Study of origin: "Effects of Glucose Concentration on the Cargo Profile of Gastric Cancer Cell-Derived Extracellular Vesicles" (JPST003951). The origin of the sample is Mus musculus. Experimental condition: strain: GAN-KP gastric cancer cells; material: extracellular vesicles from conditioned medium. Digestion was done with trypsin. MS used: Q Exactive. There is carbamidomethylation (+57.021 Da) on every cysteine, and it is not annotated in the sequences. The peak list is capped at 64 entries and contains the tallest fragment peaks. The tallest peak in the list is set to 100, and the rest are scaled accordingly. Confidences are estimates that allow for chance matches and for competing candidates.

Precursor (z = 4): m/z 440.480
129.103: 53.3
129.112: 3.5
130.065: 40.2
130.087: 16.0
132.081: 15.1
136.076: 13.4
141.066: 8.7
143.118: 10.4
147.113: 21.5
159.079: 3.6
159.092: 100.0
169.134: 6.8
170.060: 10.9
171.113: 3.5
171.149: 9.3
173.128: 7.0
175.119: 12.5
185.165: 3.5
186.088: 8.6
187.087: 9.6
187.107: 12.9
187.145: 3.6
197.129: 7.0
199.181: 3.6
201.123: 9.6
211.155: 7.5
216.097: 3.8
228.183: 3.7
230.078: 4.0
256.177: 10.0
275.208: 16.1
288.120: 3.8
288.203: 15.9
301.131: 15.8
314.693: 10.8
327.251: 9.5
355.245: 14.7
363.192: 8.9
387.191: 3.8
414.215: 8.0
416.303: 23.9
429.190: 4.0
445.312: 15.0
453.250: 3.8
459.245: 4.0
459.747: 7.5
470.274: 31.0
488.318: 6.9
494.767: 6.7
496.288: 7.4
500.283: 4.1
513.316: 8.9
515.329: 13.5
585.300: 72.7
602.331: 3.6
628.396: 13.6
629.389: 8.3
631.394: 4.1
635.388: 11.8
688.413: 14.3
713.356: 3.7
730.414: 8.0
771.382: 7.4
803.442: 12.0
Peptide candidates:
1. RVVDDWANDGWGLKK	high
Molecular formula: C79H119N23O23; Calculated mass: 1757.8849 Da; Matched intensity: 57%; Backbone bonds with an ion: 12 of 14; From protein: Calnexin (Canx, P35564); Location: 446-460; Organism: Mus musculus; Neutral mass: 1757.891 Da; Order not fixed by the main ion series: R1-V2, G12-L13
Identified fragments: 129.103 (y1-H2O), 129.112 (a1), 130.087 (y1-NH3), 143.118 (int. GL-CO), 147.113 (y1), 159.092 (imm. W), 171.113 (int. GL), 186.088 (int. AN), 228.183 (a2), 230.078 (int. ND), 256.177 (b2), 275.208 (y2), 301.131 (int. GWG), 327.251 (a3), 355.245 (b3), 414.215 (int. GWGL), 445.312 (y4), 453.250 (b4-NH3), 459.245 (y8 2+), 470.274 (b4), 494.767 (y9 2+), 585.300 (b5), 631.394 (y5), 688.413 (y6), 771.382 (b6), 803.442 (y7)